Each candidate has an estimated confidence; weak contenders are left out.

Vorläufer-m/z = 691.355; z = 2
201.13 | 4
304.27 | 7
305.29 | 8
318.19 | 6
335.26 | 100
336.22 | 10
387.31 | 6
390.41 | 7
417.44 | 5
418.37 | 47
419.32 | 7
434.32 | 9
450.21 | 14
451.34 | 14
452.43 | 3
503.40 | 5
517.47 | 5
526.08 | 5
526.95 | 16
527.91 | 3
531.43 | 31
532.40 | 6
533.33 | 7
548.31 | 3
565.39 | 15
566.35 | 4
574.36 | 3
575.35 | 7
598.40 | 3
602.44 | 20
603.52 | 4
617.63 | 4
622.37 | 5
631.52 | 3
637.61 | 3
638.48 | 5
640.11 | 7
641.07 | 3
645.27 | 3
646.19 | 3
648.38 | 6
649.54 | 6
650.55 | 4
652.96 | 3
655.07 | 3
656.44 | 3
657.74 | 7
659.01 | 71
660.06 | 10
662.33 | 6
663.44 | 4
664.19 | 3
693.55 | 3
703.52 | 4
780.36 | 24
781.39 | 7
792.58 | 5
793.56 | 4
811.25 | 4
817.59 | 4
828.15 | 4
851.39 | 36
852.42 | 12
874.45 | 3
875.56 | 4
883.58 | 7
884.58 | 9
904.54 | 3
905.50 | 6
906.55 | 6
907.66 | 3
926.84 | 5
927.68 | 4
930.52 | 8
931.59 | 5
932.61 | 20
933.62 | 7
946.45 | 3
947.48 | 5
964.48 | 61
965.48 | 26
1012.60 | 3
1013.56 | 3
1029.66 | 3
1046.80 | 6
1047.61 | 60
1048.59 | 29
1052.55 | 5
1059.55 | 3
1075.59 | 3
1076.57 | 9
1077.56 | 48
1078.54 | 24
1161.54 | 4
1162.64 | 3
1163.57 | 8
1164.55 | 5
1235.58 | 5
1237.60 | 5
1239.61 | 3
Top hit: (+304.21)-LLATGGDDC(+57.02)R
Estimated probability: 99%
PTMs: an iTRAQ 8-plex tag on the N-terminus and carbamidomethylation on C9
Molecular formula: C49[13C]7H96N17[15N]O20S
Calculated monoisotopic mass: 1380.6974 Da
Share of listed intensity explained: 54%
Cleavages seen: 8 of 9
Precursor neutral mass: 1380.695 Da
Stretches of unproven order: C9-R10
Interpreted peaks: y2-NH3 318.19 | y2 335.26 | a1 390.41 | b1 418.37 | b1 13C 419.32 | y3 450.21 | a2 503.40 | b2 531.43 | b2 13C 532.40 | y4 565.39 | y4 13C 566.35 | b3 602.44 | b3 13C 603.52 | y5 622.37 | b4 703.52 | y7 780.36 | y7 13C 781.39 | b6 817.59 | y8 851.39 | y8 13C 852.42 | b7 932.61 | b7 13C 933.62 | y9-H2O 946.45 | y9-NH3 947.48 | y9 964.48 | y9 13C 965.48 | b8-H2O 1029.66 | b8 1047.61 | b8 13C 1048.59

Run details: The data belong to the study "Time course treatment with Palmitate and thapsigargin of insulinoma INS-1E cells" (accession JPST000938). The biological source of the sample is Rattus rattus. Sample details: material: INS-1E insulinoma cells; strain: INS-1E. Proteolysis was carried out with trypsin. The instrument was LTQ Orbitrap Velos, and the fragmentation method was CID. Low-resolution MS/MS; allow 0.5 m/z on fragment masses.